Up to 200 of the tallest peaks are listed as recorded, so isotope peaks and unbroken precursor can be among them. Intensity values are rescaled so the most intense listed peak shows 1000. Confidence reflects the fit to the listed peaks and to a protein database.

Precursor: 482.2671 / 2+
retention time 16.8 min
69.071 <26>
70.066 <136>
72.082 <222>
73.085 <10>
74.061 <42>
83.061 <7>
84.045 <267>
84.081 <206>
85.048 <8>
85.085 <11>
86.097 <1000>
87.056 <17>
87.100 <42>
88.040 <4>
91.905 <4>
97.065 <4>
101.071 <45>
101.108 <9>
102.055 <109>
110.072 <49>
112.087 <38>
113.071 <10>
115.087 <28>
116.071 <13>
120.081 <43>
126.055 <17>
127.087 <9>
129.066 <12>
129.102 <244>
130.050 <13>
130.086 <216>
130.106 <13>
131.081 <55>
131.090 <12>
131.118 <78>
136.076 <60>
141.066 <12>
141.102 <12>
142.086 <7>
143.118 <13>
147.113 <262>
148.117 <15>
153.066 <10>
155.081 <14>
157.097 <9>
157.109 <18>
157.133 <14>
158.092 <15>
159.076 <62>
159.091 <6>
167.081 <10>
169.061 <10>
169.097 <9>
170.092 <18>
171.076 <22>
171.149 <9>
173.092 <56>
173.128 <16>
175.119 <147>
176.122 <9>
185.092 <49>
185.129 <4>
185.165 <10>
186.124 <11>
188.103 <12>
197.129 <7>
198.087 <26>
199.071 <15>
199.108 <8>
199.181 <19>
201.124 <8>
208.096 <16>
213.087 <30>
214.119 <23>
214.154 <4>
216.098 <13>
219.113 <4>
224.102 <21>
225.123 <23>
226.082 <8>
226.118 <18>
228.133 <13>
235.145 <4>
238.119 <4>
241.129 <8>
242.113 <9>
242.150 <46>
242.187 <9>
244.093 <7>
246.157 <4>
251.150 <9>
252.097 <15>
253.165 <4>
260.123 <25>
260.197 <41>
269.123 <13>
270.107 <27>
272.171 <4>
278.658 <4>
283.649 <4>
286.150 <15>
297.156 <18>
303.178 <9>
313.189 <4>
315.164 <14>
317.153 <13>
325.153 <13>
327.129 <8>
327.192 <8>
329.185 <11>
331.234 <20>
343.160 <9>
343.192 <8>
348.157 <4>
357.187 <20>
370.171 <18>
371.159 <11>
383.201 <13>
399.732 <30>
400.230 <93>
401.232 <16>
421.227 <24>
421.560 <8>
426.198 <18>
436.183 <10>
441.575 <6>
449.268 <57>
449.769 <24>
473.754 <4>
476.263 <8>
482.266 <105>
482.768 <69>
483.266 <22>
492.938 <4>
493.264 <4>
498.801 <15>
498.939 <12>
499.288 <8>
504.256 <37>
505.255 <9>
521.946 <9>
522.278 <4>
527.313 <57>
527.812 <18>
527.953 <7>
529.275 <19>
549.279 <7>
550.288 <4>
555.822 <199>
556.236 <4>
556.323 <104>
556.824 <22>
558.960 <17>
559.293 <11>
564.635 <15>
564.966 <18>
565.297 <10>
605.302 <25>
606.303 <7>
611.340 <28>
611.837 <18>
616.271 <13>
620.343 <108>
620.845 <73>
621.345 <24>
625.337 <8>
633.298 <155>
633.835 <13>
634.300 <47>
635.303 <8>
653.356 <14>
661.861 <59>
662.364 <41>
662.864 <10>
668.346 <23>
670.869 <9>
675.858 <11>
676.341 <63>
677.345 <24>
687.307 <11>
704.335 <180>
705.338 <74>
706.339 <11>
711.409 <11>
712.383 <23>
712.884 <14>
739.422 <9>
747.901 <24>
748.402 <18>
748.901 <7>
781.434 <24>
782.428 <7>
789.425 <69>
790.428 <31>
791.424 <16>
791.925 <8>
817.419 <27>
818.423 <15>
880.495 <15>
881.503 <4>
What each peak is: 84.05 -> E-H2O immonium, 84.08 -> K-NH3 immonium, 85.05 -> E-H2O immonium isotope, 85.09 -> K-NH3 immonium isotope, 86.10 -> L/I immonium, 87.10 -> L/I immonium isotope, 101.11 -> K immonium, 102.06 -> E immonium, 112.09 -> R-NH3 immonium, 120.08 -> F immonium, 129.10 -> y1-H2O+, 130.09 -> y1-NH3+, 130.11 -> y1-H2O+ isotope, 131.09 -> y1-NH3+ isotope, 147.11 -> y1+, 148.12 -> y1+ isotope, 242.19 -> y2-H2O+, 260.20 -> y2+, 269.12 -> b2-NH3+, 286.15 -> b2+, 317.15 -> b5++, 331.23 -> y3+, 348.16 -> internal EAF, 357.19 -> b3+, 473.75 -> precursor-NH3++, 476.26 -> a4+, 482.27 -> precursor++, 482.77 -> precursor++ isotope, 483.27 -> precursor++ 2nd isotope, 504.26 -> b4+, 505.26 -> b4+ isotope, 605.30 -> a5+, 606.30 -> a5+ isotope, 616.27 -> b5-NH3+, 633.30 -> b5+, 634.30 -> b5+ isotope, 635.30 -> b5+ 2nd isotope, 676.34 -> a6+, 677.35 -> a6+ isotope, 687.31 -> b6-NH3+, 704.34 -> b6+, 705.34 -> b6+ isotope, 706.34 -> b6+ 2nd isotope, 789.43 -> a7+, 790.43 -> a7+ isotope, 817.42 -> b7+, 818.42 -> b7+ isotope
Peptide call: REAFEAIK (high, 98%)
PTMs: none
Chemical formula: C43H70N12O13
Precursor mass error: +1.2 ppm
Intensity explained: 51%
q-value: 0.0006
From protein: Large ribosomal subunit protein mL63 (MRPL57, Q9BQC6)
Protein positions: 68-75
Observed mass: 962.520 Da
Stretches of unproven order: R1-E2

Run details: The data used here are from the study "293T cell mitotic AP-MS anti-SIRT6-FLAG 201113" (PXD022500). The material is from Homo sapiens. Sample details: strain: HEK293T; material: cells; treatment: paclitaxel (mitotic arrest); time: mitosis; medium: DMEM with 10% fetal bovine serum; extract: anti-FLAG immunoprecipitation, in-gel digest. Protease: trypsin. Fragmentation by HCD; spectra measured on Q Exactive HF.